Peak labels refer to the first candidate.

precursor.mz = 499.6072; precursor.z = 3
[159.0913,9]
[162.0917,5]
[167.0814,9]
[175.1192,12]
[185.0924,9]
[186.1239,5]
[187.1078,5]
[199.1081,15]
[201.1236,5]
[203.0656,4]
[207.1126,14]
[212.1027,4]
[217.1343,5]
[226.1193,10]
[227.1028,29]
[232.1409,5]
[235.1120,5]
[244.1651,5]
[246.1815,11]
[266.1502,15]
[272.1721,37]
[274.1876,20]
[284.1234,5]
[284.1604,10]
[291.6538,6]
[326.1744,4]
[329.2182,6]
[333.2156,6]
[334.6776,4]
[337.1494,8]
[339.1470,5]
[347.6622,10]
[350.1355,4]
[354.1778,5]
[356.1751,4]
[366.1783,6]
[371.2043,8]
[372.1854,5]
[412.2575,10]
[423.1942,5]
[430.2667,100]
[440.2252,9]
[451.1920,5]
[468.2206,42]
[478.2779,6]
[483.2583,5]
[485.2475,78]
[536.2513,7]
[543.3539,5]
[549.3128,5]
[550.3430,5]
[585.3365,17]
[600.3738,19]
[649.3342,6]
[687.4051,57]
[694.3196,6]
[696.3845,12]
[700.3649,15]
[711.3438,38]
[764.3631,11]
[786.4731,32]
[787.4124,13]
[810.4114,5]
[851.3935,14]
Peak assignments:
246.18,y2
333.22,y3
430.27,y4
543.35,y5
600.37,y6
687.41,y7
786.47,y8
186.12,b1
371.20,b3
485.25,b4
291.65,b5++
711.34,b6
356.18,b6++
810.41,b7
412.26,y4-H2O
226.12,b2-NH3
354.18,b3-NH3
468.22,b4-NH3
694.32,b6-NH3
347.66,b6-NH3++
440.23,b8-H2O++
167.08,int. PS-H2O
185.09,int. PS
187.11,int. VS
199.11,int. PE-CO
212.10,int. NP
227.10,int. PE
266.15,int. PSV-H2O
284.16,int. PSV
326.17,int. PEV
Hits: {"[Carbamidomethyl]-KGQNPEVSGIPSVK": "40%", "K[Carbamidomethyl]GQNPEVSGIPSVK": "35%", "something unlisted": "25%"}
Positional isomers that this scan does not fully resolve.
Measured neutral mass: 1495.800 Da

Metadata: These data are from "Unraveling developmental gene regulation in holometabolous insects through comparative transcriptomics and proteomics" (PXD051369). In terms of species, the sample is from Bombyx mori. The sample: material: whole animal; time: egg, freshly laid (white); stage: egg. Proteolysis was carried out with trypsin. The spectra come from Orbitrap Exploris 480, and fragmentation was by HCD.